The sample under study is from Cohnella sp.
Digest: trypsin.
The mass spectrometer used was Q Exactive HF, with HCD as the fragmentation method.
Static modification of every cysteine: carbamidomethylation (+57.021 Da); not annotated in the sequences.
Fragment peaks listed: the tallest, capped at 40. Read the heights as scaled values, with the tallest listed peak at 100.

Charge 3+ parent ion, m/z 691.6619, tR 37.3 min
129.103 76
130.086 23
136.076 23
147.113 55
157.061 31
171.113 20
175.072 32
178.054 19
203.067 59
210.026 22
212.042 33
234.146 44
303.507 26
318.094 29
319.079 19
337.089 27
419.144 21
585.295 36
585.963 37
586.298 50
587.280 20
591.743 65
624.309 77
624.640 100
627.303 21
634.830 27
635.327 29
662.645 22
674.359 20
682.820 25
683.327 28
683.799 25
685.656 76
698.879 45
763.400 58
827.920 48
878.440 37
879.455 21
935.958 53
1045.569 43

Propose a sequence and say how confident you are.
SDDTEEKVGTRLDEYTSK
How sure: confident, 99%
Also possible: none in contention

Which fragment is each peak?
ion	m/z
y1-H2O	129.103
y1-NH3	130.086
imm Y	136.076
y1	147.113
a2	175.072
b2	203.067
y2	234.146
b3	318.094
b4	419.144
y10^2	585.295
y15^3	585.963
y15^3 isotope	586.298
y16^3	624.309
y16^3 isotope	624.640
y5	627.303
y11^2	634.830
y11^2 isotope	635.327
prec-H2O^3	685.656
y12^2	698.879
y13^2	763.400
y14^2	827.920
y15^2	878.440
y16^2	935.958